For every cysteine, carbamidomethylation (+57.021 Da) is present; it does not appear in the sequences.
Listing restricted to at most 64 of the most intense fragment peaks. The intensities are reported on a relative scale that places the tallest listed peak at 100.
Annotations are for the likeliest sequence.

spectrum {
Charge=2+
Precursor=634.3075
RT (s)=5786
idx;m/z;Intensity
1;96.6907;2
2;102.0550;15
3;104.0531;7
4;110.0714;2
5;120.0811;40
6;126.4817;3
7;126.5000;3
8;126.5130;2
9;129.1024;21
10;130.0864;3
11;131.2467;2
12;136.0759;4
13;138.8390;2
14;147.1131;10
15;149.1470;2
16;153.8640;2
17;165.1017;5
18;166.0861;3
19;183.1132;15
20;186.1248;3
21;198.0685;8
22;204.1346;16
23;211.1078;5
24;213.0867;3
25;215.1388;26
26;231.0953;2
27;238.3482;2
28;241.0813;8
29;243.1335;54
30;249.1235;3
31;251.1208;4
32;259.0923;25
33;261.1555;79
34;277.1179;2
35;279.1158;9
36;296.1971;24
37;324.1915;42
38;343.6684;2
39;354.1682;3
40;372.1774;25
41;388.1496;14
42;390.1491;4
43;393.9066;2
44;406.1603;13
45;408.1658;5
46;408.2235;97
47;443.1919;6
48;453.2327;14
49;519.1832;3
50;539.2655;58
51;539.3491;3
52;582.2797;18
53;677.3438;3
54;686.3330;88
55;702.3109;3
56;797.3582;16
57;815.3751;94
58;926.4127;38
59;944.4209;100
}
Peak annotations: 147.11 is y1 +K | 204.13 is y2 +G | 261.16 is y3 +G | 408.22 is y4 +F | 539.27 is y5 +M | 686.33 is y6 +F | 343.67 is y6++ | 815.38 is y7 +E | 944.42 is y8 +E | 211.11 is b2 +[-17.0265]-QV | 324.19 is b3 +I | 453.23 is b4 +E | 582.28 is b5 +E | 129.10 is y1-H2O | 130.09 is y1-NH3 | 186.12 is y2-H2O | 797.36 is y7-H2O | 926.41 is y8-H2O | 183.11 is a2 | 296.20 is a3 | 215.14 is internal IE-CO | 231.10 is internal EE-CO | 241.08 is internal EE-H2O | 243.13 is internal IE | 249.12 is internal EF-CO | 251.12 is internal FM-CO | 259.09 is internal EE | 277.12 is internal EF | 279.12 is internal FM | 354.17 is internal IEE-H2O | 372.18 is internal IEE | 388.15 is internal EEF-H2O | 406.16 is internal EEF | 102.06 is Imm-E | 104.05 is Imm-M | 120.08 is Imm-F
Best hit: [-17.0265]-QVIEEFMFGGK
Assignment confidence: 99%
Close rivals: n/a
PTMs: cyclisation to pyroglutamate on the N-terminus; Formula: C59H86N12O17S; Calculated monoisotopic mass: 1266.5955 Da; Precursor error: +3.9 ppm; Matched intensity: 93%; Order taken from the database: Q1-V2

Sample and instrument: Sample source (organism): Sordaria macrospora. Conditions of this sample: strain: R19027 (wild type); genotype: wild type; genome: PRJNA391581; material: mycelium; time: 7 days; medium: BMM liquid medium; method: trypsin digestion, pH 8. The digestion used trypsin.